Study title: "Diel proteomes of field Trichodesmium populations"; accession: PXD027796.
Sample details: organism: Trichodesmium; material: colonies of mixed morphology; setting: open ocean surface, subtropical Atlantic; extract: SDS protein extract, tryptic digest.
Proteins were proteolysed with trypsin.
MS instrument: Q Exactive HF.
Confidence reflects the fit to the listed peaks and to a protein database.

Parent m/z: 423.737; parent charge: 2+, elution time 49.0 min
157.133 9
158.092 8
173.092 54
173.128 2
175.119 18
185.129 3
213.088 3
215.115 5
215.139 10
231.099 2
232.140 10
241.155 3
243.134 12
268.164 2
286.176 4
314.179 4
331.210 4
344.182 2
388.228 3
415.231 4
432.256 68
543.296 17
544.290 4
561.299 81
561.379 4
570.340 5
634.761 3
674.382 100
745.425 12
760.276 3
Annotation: {"175.119": "y1 +R", "232.140": "y2 +G", "331.210": "y3 +V", "432.256": "y4 +T", "561.299": "y5 +E", "674.382": "y6 +L", "745.425": "y7 +A", "173.092": "b2 +TA", "286.176": "b3 +L", "158.092": "y1-NH3", "215.115": "y2-NH3", "314.179": "y3-NH3", "268.164": "b3-H2O", "157.133": "internal AL-CO", "185.129": "internal AL", "213.088": "internal ET-H2O", "215.139": "internal LE-CO", "231.099": "internal ET", "243.134": "internal LE", "344.182": "internal LET"}
Peptide: TALETVGR (0.99)
Monoisotopic mass: 845.4607 Da
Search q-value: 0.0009
Observed mass: 845.459 Da